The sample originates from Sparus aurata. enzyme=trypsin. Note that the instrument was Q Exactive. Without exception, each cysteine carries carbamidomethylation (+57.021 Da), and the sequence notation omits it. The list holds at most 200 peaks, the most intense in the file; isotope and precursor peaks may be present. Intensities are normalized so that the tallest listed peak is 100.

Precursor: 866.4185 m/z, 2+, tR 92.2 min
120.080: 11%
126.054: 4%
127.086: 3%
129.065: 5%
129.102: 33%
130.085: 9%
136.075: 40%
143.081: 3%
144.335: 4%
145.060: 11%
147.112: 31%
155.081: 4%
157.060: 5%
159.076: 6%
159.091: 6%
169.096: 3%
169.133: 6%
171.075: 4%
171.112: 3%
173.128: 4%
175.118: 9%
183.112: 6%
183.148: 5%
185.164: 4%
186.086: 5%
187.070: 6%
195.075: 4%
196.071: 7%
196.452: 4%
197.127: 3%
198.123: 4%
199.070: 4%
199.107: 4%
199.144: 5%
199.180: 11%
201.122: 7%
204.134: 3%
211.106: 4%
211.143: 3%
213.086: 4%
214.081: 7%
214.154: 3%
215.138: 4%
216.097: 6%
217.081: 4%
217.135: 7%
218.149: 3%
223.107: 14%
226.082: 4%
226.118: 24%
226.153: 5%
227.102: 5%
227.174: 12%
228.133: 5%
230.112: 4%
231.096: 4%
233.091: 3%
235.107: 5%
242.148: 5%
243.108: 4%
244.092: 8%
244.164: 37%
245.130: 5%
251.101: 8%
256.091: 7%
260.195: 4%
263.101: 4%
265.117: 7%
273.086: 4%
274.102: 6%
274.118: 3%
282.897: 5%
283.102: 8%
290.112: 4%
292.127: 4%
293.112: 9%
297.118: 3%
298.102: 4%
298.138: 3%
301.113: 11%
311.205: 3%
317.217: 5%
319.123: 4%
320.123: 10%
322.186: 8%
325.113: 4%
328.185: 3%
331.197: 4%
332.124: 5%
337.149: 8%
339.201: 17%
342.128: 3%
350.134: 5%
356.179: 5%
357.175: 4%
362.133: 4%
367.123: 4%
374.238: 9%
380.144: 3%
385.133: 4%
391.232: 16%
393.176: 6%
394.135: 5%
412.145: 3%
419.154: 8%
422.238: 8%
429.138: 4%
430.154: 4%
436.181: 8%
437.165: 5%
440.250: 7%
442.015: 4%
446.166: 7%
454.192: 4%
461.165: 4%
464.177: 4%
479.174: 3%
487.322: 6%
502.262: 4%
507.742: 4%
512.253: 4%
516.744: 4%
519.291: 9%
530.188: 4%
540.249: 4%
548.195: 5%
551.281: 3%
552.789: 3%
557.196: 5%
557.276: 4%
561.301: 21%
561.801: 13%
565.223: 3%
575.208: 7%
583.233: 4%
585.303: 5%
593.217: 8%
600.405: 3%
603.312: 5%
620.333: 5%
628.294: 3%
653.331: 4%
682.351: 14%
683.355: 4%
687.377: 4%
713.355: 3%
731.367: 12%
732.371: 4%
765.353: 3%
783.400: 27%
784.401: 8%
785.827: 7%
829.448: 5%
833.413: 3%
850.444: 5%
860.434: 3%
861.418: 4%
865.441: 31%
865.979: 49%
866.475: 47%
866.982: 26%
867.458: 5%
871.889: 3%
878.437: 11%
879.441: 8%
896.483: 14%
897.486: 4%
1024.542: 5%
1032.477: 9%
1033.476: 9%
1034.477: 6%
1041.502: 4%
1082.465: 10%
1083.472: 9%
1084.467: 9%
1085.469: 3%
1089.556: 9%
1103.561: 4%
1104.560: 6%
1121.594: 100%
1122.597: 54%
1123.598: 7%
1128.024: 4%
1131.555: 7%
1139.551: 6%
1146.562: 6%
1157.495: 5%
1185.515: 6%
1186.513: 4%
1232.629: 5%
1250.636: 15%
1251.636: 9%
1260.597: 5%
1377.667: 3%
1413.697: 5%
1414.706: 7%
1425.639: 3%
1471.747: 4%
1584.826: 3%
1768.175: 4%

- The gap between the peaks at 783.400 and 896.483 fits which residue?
  Gap: 113.083 | Match: leucine or isoleucine (L/I) | Residue mass: 113.084

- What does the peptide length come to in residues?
  It has 15 residues.

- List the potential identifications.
  GSSSYEPQITYQFPK
Certainty: firm

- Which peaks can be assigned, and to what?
  120.080: imm. F, 129.102: y1-H2O, 130.085: y1-NH3, 136.075: imm. Y, 145.060: b2, 147.112: y1, 197.127: internal IT-H2O, 198.123: internal PQ-CO, 199.107: internal EP-CO, 214.081: b3-H2O, 214.154: internal QI-CO, 215.138: internal IT, 223.107: internal SY-CO, 226.118: internal PQ, 226.153: y2-H2O, 227.102: internal EP, 233.091: internal SY-H2O, 242.148: internal QI, 244.164: y2, 251.101: internal SY, 265.117: internal TY, 292.127: internal YQ, 293.112: internal YE, 301.113: b4-H2O, 319.123: b4, 339.201: internal PQI, 362.133: internal SYE-H2O, 380.144: internal SYE, 391.232: y3, 393.176: internal TYQ, 440.250: internal PQIT, 464.177: b5-H2O, 502.262: y4-NH3, 519.291: y4, 552.789: y9-NH3++, 561.301: y9++, 561.801: y9++ isotope, 593.217: b6-H2O, 603.312: internal PQITY, 682.351: y5, 683.355: y5 isotope, 731.367: internal PQITYQ, 732.371: internal PQITYQ isotope, 783.400: y6, 784.401: y6 isotope, 896.483: y7, 897.486: y7 isotope, 1024.542: y8, 1104.560: y9-NH3, 1121.594: y9, 1122.597: y9 isotope, 1123.598: y9 2nd isotope, 1232.629: y10-H2O, 1250.636: y10, 1251.636: y10 isotope, 1413.697: y11, 1414.706: y11 isotope

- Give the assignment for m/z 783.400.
  The annotation at m/z 783.400 is y6, which stands for the last 6 residues (TYQFPK), charge 1+.

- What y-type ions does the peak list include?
  y1, y2, y3, y4, y5, y6, y7, y8, y9, y10 and y11.

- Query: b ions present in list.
  b2 and b4.